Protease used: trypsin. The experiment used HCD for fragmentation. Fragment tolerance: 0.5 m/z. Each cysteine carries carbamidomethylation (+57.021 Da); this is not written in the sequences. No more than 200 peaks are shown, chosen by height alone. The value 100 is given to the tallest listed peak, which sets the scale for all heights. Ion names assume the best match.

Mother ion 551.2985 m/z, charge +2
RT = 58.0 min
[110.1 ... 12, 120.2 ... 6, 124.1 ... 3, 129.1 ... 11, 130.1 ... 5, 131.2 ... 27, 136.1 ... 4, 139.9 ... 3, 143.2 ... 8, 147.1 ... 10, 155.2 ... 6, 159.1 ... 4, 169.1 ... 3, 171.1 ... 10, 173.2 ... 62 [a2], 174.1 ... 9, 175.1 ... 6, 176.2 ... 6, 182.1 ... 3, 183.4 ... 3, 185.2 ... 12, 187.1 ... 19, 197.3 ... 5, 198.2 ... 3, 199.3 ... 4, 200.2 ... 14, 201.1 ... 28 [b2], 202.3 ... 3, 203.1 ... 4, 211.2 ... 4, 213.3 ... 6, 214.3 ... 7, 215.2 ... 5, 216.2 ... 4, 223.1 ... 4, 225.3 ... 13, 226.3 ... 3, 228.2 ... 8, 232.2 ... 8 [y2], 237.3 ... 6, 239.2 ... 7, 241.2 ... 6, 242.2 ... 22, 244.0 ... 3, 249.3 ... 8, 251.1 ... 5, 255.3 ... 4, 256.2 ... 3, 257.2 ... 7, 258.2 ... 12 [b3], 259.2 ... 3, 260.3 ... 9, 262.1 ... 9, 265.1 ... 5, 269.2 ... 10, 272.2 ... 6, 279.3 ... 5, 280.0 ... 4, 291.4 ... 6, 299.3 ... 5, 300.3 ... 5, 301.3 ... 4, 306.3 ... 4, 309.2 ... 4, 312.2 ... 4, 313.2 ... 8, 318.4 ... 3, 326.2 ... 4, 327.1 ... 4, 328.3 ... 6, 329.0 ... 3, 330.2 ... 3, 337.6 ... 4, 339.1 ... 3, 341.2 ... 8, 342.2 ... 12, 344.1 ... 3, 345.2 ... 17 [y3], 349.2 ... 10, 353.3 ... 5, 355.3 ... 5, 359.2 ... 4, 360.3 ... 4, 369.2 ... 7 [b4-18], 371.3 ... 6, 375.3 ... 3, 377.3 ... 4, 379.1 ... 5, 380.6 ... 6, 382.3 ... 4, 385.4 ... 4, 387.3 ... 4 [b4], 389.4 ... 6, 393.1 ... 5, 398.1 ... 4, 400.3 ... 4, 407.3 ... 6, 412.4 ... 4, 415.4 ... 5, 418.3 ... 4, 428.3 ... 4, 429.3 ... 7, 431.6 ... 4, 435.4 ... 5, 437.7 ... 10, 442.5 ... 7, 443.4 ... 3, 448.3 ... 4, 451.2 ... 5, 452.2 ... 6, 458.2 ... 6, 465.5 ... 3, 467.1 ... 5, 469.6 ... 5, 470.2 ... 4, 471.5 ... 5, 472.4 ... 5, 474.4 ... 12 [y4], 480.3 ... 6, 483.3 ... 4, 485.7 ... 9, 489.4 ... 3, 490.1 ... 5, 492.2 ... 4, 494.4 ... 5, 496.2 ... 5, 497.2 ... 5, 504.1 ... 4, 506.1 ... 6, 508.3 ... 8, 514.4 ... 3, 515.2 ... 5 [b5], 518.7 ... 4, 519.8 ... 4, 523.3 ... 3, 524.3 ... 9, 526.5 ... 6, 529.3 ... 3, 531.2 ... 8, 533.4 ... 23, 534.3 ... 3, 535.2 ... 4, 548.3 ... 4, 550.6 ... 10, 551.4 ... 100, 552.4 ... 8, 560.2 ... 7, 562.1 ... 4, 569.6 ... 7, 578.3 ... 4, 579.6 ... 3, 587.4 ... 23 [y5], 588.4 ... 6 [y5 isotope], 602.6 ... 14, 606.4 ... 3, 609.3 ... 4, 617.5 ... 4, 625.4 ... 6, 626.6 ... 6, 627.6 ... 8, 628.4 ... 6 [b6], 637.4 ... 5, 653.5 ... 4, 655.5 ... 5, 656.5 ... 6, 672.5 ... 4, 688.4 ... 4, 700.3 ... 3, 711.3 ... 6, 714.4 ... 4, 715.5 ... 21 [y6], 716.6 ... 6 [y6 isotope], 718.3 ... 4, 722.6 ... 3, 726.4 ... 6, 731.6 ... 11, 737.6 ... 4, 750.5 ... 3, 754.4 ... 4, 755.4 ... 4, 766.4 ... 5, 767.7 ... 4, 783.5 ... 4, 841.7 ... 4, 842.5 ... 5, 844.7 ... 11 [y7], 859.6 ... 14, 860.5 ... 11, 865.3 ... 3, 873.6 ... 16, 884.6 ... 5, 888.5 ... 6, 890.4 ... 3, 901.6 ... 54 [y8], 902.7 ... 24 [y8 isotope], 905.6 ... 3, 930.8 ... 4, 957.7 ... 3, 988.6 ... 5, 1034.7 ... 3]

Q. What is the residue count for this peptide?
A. Residue count: 10.

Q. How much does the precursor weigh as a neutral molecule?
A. 1100.582 Da, obtained as 2 × (m/z − 1.00728).

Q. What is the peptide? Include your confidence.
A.
#1 SLGEQLEIGR (99%)

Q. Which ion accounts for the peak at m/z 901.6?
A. The annotation at m/z 901.6 is y8, which stands for the last 8 residues (GEQLEIGR), charge 1+.

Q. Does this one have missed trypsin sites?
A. No, none.